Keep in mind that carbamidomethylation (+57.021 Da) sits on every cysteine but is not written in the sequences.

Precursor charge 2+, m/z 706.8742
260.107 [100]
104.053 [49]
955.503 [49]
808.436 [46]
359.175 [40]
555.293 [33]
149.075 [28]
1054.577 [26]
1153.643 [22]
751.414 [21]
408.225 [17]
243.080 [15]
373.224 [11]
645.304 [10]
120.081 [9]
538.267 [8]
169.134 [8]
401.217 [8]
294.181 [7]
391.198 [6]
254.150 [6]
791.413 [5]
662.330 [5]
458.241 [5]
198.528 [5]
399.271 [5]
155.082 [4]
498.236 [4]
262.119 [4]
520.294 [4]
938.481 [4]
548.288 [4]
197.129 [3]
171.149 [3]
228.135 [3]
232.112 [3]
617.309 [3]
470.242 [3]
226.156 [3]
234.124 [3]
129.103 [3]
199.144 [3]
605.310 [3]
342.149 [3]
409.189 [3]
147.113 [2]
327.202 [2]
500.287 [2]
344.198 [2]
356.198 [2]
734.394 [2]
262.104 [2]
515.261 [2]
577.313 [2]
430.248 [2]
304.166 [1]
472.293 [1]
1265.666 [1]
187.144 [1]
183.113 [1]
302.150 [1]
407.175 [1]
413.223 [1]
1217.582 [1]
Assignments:
147.113: y1
294.181: y2
408.225: y3
555.293: y4
751.414: y6
808.436: y7
955.503: y8
1054.577: y9
1153.643: y10
260.107: b2
359.175: b3
458.241: b4
605.310: b5
662.330: b6
129.103: y1-H2O
391.198: y3-NH3
538.267: y4-NH3
734.394: y6-NH3
791.413: y7-NH3
938.481: y8-NH3
243.080: b2-NH3
342.149: b3-NH3
645.304: b6-NH3
232.112: a2
430.248: a4
577.313: a5
155.082: int. GP
169.134: int. PV-CO
171.149: int. VV-CO
197.129: int. PV
199.144: int. VV
228.135: int. QV
234.124: int. FN-CO
254.150: int. GPV
262.119: int. FN
302.150: int. FGP
304.166: int. VFG
327.202: int. QVV
344.198: int. PVF
401.217: int. VFGP
409.189: int. FNF
104.053: imm(M)
120.081: imm(F)
Leading candidate: MQVVFGPVFNFK
Chance of being right: 99%
Modifications: none
Molecular formula: C69H101N15O15S
Theoretical neutral mass: 1411.7322 Da
Explained intensity: 86%
Bonds covered: 9 of 11
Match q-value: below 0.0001
Precursor neutral mass: 1411.734 Da
Residues whose order the peaks leave open: M1-Q2, P7-V8

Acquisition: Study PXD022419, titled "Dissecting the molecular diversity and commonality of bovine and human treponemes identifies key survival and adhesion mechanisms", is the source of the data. Sample conditions: organism: Treponema phagedenis; material: cell pellet. The digestion used trypsin. Acquired on Q Exactive.